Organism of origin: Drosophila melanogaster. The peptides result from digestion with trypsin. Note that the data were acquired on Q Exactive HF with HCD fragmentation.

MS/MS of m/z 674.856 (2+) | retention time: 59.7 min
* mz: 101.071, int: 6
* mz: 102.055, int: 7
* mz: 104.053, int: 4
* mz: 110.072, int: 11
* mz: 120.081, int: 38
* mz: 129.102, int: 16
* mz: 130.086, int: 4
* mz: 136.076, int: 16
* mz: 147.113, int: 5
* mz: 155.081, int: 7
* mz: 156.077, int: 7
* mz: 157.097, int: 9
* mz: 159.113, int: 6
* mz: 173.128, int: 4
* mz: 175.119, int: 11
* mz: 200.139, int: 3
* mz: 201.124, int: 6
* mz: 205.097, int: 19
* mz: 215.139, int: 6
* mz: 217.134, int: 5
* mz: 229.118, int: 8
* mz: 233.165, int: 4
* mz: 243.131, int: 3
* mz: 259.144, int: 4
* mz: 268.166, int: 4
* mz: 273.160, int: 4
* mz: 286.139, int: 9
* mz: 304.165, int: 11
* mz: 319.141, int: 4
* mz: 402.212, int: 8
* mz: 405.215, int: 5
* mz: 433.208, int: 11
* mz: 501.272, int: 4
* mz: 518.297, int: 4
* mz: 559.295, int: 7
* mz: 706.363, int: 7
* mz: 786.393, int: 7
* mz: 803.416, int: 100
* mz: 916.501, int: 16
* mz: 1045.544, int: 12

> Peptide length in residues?
Its length is 12 residues.

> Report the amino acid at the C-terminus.
R (arginine).

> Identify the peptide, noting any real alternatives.
FGVELPFGNVNR, probability 99%

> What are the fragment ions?
imm E = 102.055 | imm F = 120.081 | int(GV-CO) = 129.102 | int(GV) = 157.097 | y1 = 175.119 | int(VE-CO) = 201.124 | b2 = 205.097 | int(VE) = 229.118 | int(GVE) = 286.139 | b3 = 304.165 | int(FGN) = 319.141 | y7^2+ = 402.212 | a4 = 405.215 | b4 = 433.208 | y5 = 559.295 | y6 = 706.363 | y7-NH3 = 786.393 | y7 = 803.416 | y8 = 916.501 | y9 = 1045.544

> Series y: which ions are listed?
y1, y5, y6, y7, y8 and y9.

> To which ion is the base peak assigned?
m/z: 803.416 | Ion: y7 | Description: the last 7 residues (PFGNVNR), charge 1+

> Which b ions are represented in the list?
b2, b3 and b4.